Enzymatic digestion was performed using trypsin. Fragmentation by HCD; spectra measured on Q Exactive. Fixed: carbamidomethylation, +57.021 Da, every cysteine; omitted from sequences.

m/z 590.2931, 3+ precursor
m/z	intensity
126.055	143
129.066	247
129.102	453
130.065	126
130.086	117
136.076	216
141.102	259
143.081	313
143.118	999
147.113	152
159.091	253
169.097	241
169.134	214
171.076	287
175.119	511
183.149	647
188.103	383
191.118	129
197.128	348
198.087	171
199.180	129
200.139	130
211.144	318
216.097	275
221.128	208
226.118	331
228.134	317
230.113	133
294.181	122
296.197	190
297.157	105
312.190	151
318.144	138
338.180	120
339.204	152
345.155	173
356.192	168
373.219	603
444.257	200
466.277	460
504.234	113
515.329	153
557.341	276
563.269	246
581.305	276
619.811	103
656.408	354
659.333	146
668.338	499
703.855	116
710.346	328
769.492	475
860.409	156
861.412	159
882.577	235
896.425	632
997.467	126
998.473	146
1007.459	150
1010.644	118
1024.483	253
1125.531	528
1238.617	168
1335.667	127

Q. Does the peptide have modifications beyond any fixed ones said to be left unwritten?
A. None.

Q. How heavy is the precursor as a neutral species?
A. First m/z − 1.00728, then × 3: 1767.857 Da.

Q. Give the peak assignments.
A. y1+ 175.12, y2+ 338.18, y3+ 466.28, y4+ 581.31, y5+ 710.35, y6+ 896.43, y7+ 1024.48, y8+ 1125.53, y8++ 563.27, y9+ 1238.62, y9++ 619.81, y10+ 1335.67, y10++ 668.34, y11++ 703.86, b2+ 216.10, y7-NH3+ 1007.46, y7-NH3++ 504.23, y10-H2O++ 659.33, b2-H2O+ 198.09, b3-H2O+ 345.16, a2+ 188.10, int(PLT-H2O) 294.18, int(PLT) 312.19, imm. Y 136.08, imm. W 159.09

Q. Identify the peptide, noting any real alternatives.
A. {"NTFAPLTQWEDKYR": 0.99}

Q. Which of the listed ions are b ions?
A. b2.

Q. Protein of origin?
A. Sulfur acceptor protein CsdE (csdE, P0AGF3), residues 22 to 35.

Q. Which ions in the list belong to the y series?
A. y1, y2, y3, y4, y5, y6, y7, y8, y9, y10 and y11.

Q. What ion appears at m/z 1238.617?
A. At m/z 1238.617: y9+, corresponding to the last 9 residues (LTQWEDKYR), charge 1+.